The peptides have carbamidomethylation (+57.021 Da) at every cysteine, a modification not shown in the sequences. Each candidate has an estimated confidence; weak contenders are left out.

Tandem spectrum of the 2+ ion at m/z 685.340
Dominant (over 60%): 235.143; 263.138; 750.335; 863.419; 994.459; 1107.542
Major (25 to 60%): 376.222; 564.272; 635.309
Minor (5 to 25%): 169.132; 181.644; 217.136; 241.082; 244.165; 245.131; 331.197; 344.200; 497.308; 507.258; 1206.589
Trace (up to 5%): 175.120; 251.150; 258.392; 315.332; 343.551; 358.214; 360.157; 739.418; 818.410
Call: YVIMIDAGSTGSR - 0.99
PTMs: none
Molecular formula: C58H96N16O20S
Theoretical neutral mass: 1368.6708 Da
Explained intensity: 78%
Cleavages seen: 7 of 12
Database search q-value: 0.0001
Protein: Guanosine-diphosphatase (GDA1, P32621)
Location: 93-105
Organism: Saccharomyces cerevisiae
Measured neutral mass: 1368.665 Da
Assignments:
mz,ion
175.120,y1
564.272,y6
635.309,y7
750.335,y8
994.459,y10
1107.542,y11
263.138,b2
376.222,b3
507.258,b4
245.131,b2-H2O
358.214,b3-H2O
235.143,a2
344.200,internal VIM
360.157,internal MID

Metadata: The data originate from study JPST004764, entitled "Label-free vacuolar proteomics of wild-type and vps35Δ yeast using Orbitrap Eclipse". The material is from Saccharomyces cerevisiae. Sample conditions: strain: BY4741; material: isolated vacuoles; genotype: vps35 deletion; time: stationary phase. Digestion enzyme: trypsin. Instrument: Orbitrap Eclipse (fragmentation by HCD).